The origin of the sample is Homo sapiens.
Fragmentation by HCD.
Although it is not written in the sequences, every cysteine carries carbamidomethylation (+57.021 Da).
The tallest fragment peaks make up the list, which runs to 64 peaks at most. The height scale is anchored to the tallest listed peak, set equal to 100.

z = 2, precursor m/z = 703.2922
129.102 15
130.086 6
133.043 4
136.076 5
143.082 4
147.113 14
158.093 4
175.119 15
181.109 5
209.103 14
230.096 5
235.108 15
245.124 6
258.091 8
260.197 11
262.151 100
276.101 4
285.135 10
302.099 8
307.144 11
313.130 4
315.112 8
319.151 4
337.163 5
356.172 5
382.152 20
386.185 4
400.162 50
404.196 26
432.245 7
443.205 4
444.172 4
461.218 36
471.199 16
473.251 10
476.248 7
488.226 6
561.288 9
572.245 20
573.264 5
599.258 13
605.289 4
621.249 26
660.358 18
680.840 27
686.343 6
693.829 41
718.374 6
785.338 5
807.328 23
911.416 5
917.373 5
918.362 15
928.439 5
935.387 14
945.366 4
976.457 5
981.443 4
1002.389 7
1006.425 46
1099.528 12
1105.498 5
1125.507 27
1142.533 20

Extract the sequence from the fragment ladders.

A precursor at m/z 703.2922 with charge 2+ means a neutral mass of 1404.570 Da.

y series, C-terminal residue first, counted from water plus a proton (19.018):
y1 147.113: +128.095 = K
y2 307.144: +160.031 = C(+57.02)
y3 404.196: +97.052 = P
y4 461.218: +57.022 = G
y5 621.249: +160.031 = C(+57.02)
y6 807.328: +186.079 = W
y7 935.387: +128.059 = Q
y8 1006.425: +71.038 = A
From: last y ion; to: whole peptide (MH+); difference: 399.15 = residues left unassigned

b ions: N-terminus first, starting mass one proton (1.007):
b 400.162: +399.155 = residues left unassigned
b 471.199: +71.037 = A
b 599.258: +128.059 = Q
b 785.338: +186.080 = W
b 945.366: +160.028 = C(+57.02)
b 1002.389: +57.023 = G
From the final b ion to the whole peptide (MH+ minus water): 385.18 = residues left unassigned

Putting the steps together: [399.155]AQWCGPCK. This is not a full sequence.

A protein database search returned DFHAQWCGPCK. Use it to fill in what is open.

399.155: DFH, 399.154 by calculation
The whole peptide comes to 1404.570 Da, against 1404.570 measured.

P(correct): 0.99
Explained peaks: y1-H2O (129.102), y1-NH3 (130.086), imm. C(cam) (133.043), y1 (147.113), internal-HA-CO (181.109), internal-HA (209.103), internal-PC-CO (230.096), a2 (235.108), internal-PC (258.091), internal-FH (285.135), y2 (307.144), internal-CGP (315.112), internal-HAQ (337.163), internal-FHA (356.172), b3-H2O (382.152), y3-H2O (386.185), b3 (400.162), y3 (404.196), y4-H2O (443.205), y4 (461.218), b4 (471.199), y9++ (572.245), b5 (599.258), y5 (621.249), b6 (785.338), y6 (807.328), a7 (917.373), y7-NH3 (918.362), y7 (935.387), b7 (945.366), b8 (1002.389), y8 (1006.425)